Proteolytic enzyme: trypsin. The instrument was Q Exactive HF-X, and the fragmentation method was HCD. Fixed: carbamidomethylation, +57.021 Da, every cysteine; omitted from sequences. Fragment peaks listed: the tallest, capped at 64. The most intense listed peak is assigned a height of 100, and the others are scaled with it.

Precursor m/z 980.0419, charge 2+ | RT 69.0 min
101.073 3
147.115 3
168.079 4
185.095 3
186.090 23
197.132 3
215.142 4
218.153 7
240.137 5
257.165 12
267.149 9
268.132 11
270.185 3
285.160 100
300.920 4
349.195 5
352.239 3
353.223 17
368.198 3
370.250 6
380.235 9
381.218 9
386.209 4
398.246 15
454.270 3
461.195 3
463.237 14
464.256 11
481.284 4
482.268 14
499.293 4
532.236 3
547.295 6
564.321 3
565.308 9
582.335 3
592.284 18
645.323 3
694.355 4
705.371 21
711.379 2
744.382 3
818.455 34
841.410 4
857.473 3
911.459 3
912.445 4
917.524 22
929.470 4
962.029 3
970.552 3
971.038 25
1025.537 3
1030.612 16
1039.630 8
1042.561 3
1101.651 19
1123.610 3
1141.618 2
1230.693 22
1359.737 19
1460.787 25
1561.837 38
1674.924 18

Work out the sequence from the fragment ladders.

Precursor m/z 980.0419, charge 2+, neutral mass 1958.069 Da.

y series from the C-terminal end, starting value H2O + H+ (19.018):
y1 147.115: +128.097 = K
y2 218.153: +71.038 = A
y3 349.195: +131.042 = M
y4 463.237: +114.042 = N
y5 592.284: +129.047 = E
y6 705.371: +113.087 = L/I
y7 818.455: +113.084 = L/I
y8 917.524: +99.069 = V
y9 1030.612: +113.088 = L/I
y10 1101.651: +71.039 = A
y11 1230.693: +129.042 = E
y12 1359.737: +129.044 = E
y13 1460.787: +101.050 = T
y14 1561.837: +101.050 = T
y15 1674.924: +113.087 = L/I
Subtract the last y ion from the whole peptide (MH+): 284.15 = maybe Q + R; order not shown

The b ladder begins at 1.007 (a proton) and is read from the N-terminus:
b2 186.090: +185.083 = maybe A + N, or G + Q; order not shown
b3 285.160: +99.070 = V
b4 398.246: +113.086 = L/I
b5 499.293: +101.047 = T
b? 929.470: +430.177 = a gap of unknown composition
b? 1042.561: +113.091 = L/I
b? 1141.618: +99.057 = V

These singly charged ions give only part of the sequence: [185.083]VLTTEEALVLLENMAK. Any L could be I.

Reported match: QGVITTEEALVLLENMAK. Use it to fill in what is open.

- QG: calculated 185.080, observed 185.083
Its calculated mass is 1958.039 Da, and the precursor gives 1958.069.

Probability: 0.99
Matched peaks: a(1) (101.073), y(1) (147.115), b(2)-H2O (168.079), b(2) (186.090), int IT-H2O (197.132), int IT (215.142), y(2) (218.153), a(3) (257.165), b(3)-H2O (267.149), b(3)-NH3 (268.132), int GVI (270.185), b(3) (285.160), y(3) (349.195), a(4) (370.250), b(4)-H2O (380.235), b(4)-NH3 (381.218), b(4) (398.246), int TTEE (461.195), y(4) (463.237), b(5)-H2O (481.284), b(5)-NH3 (482.268), b(5) (499.293), b(6)-H2O (582.335), y(5) (592.284), y(6) (705.371), b(7)-H2O (711.379), y(7) (818.455), b(8)-NH3 (841.410), b(9)-H2O (911.459), b(9)-NH3 (912.445), y(8) (917.524), b(9) (929.470), prec-H2O 2+ (971.038), b(10)-NH3 (1025.537), y(9) (1030.612), b(10) (1042.561), y(10) (1101.651), b(11)-H2O (1123.610), b(11) (1141.618), y(11) (1230.693), y(12) (1359.737), y(13) (1460.787), y(14) (1561.837), y(15) (1674.924)